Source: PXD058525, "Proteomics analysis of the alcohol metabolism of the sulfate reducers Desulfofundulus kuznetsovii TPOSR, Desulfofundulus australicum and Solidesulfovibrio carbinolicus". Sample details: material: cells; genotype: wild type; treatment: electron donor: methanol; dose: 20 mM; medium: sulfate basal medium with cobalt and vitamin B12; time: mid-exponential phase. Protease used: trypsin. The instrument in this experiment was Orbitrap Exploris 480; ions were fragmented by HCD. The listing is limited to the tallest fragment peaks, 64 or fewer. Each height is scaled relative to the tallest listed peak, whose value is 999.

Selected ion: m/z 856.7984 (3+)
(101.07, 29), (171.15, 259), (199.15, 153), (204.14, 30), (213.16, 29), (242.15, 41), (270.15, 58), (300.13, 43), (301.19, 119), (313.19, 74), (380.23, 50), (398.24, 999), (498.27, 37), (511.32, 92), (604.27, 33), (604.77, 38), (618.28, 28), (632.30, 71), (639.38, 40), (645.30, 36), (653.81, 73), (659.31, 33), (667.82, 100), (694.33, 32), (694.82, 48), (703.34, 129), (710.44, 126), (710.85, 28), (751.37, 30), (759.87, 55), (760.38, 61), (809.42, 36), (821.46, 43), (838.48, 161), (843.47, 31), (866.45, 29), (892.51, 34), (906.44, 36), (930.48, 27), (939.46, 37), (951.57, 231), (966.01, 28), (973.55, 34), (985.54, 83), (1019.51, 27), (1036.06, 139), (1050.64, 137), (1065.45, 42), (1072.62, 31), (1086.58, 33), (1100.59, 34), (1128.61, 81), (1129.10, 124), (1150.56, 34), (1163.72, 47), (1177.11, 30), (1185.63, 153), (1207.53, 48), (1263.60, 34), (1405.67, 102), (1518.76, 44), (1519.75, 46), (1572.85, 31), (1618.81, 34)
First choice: no confident match